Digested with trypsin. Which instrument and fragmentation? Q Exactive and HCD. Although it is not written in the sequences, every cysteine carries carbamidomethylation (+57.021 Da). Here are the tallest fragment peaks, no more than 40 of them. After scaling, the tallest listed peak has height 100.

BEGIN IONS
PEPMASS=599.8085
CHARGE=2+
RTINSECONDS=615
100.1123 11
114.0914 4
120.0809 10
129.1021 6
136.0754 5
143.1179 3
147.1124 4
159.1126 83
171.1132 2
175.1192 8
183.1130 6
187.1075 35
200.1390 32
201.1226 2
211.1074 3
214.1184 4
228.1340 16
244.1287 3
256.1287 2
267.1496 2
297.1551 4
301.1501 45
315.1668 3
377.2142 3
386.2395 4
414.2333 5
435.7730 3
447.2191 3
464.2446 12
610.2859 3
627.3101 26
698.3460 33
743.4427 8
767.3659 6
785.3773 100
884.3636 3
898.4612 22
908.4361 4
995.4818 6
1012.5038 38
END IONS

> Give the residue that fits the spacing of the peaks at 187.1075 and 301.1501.
The gap comes to 114.0426. The residue that fits is asparagine (N), residue mass 114.0429.

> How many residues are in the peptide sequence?
11 residues long.

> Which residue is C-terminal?
Arginine (R).

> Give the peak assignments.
[(175.1192, "y1 +R"), (377.2142, "y3 +TT"), (464.2446, "y4 +S"), (627.3101, "y5 +Y"), (698.3460, "y6 +A"), (785.3773, "y7 +S"), (898.4612, "y8 +L"), (1012.5038, "y9 +N"), (187.1075, "b2 +SV"), (301.1501, "b3 +N"), (414.2333, "b4 +L"), (447.2191, "y4-NH3"), (610.2859, "y5-NH3"), (767.3659, "y7-H2O"), (995.4818, "y9-NH3"), (159.1126, "a2"), (386.2395, "a4"), (183.1130, "internal LS-H2O"), (200.1390, "internal NL-CO"), (201.1226, "internal LS"), (214.1184, "internal VN"), (228.1340, "internal NL"), (297.1551, "internal NLS-H2O"), (315.1668, "internal NLS"), (136.0754, "imm. Y")]

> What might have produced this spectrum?
1. SVNLSAYSTTR, 0.99